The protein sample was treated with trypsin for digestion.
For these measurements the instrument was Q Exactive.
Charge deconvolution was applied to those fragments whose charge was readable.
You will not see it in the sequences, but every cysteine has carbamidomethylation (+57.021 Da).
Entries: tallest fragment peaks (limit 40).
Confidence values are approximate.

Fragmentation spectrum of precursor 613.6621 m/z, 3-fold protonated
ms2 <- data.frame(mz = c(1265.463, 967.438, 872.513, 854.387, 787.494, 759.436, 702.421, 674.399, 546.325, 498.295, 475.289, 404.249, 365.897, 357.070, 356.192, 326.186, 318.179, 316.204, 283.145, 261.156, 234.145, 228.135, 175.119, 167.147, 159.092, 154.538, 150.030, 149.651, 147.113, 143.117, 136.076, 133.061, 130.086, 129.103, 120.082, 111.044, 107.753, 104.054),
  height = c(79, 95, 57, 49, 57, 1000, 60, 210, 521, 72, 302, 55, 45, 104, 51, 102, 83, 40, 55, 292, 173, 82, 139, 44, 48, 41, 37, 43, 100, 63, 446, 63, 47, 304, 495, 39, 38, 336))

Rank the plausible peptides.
{"LGFLEEFMIGGVAAGLSK": "99%"}

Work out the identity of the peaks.
- y1, 147.113
- y2, 234.145
- y4, 404.249
- y5, 475.289
- y6, 546.325
- y8, 702.421
- y9, 759.436
- y10, 872.513
- b3, 318.179
- y1-H2O, 129.103
- y1-NH3, 130.086
- a2, 143.117
- internal IGG, 228.135
- immonium M, 104.054
- immonium F, 120.082